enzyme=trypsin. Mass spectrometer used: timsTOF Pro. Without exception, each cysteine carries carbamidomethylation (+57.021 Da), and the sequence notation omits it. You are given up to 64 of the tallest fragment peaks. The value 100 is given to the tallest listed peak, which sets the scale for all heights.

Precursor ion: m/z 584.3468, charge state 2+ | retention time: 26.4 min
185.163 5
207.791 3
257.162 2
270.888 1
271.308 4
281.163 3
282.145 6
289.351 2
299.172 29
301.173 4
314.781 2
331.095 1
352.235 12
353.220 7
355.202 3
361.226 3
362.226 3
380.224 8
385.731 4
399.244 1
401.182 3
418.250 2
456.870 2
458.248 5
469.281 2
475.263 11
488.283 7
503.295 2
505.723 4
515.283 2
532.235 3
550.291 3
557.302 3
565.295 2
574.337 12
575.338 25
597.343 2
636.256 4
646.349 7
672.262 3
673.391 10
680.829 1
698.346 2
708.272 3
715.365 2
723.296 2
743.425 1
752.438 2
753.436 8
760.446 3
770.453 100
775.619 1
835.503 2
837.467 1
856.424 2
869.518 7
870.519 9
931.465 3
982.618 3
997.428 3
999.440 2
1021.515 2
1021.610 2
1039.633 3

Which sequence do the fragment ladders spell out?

Neutral precursor mass: 1166.679 Da, from m/z 584.3468 at charge 2+.

We read the y series from the C-terminus, starting from water plus a proton (19.018):
y? 361.226: +342.208 = a gap, left open
y? 475.263: +114.037 = N
y? 574.337: +99.074 = V
y? 673.391: +99.054 = V
y? 770.453: +97.062 = P
y? 869.518: +99.065 = V
y? 982.618: +113.100 = L/I
y? 1039.633: +57.015 = G
From the last y ion to the intact peptide (MH+): 128.05 = Q

From these steps alone: QGLVPVVN<gap 342.208>. L stands for leucine or isoleucine, which have the same mass.

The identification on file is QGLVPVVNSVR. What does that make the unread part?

- SVR: calculated 342.202, observed 342.208
Whole peptide: calculated 1166.677 Da, measured 1166.679.

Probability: 0.99
Identified fragments:
257.162: y2-NH3
281.163: b3-H2O
282.145: b3-NH3
299.172: b3
361.226: y3
380.224: b4-H2O
385.731: y7²⁺
475.263: y4
557.302: y5-NH3
574.337: y5
575.338: parent-H2O²⁺
673.391: y6
752.438: y7-H2O
753.436: y7-NH3
770.453: y7
869.518: y8
982.618: y9
1021.610: y10-H2O
1039.633: y10